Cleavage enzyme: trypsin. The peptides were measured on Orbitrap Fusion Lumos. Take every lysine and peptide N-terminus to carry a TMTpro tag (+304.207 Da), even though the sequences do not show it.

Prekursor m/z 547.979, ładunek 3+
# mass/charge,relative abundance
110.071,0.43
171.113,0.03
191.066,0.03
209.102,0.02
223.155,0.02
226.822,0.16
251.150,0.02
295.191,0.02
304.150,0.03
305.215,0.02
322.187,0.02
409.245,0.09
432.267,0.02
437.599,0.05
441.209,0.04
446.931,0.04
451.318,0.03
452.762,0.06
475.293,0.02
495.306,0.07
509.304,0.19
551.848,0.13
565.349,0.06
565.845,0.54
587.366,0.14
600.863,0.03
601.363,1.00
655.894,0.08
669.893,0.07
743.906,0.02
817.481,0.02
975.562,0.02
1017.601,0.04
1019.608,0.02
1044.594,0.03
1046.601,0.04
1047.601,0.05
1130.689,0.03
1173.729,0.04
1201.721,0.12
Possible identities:
* QRLDSLLAHLGD (prob. 99%)
Calculated mass: 1640.9171 Da
Backbone bonds with an ion: 8 of 11
Measured neutral mass: 1640.915 Da
Order not shown by the fragments: Q1-R2, L3-D4, G11-D12
Peaks accounted for:
| m/z | ion |
|---|---|
| 191.066 | y2 |
| 304.150 | y3 |
| 441.209 | y4 |
| 295.191 | b2 2+ |
| 817.481 | b4 |
| 409.245 | b4 2+ |
| 452.762 | b5 2+ |
| 1017.601 | b6 |
| 509.304 | b6 2+ |
| 1130.689 | b7 |
| 565.845 | b7 2+ |
| 1201.721 | b8 |
| 601.363 | b8 2+ |
| 669.893 | b9 2+ |
| 1173.729 | a8 |
| 171.113 | LG internal |
| 209.102 | AH internal |
| 223.155 | HL-CO internal |
| 251.150 | HL internal |
| 322.187 | LAH internal |
| 110.071 | immonium H |
| 305.215 | cleaved tag |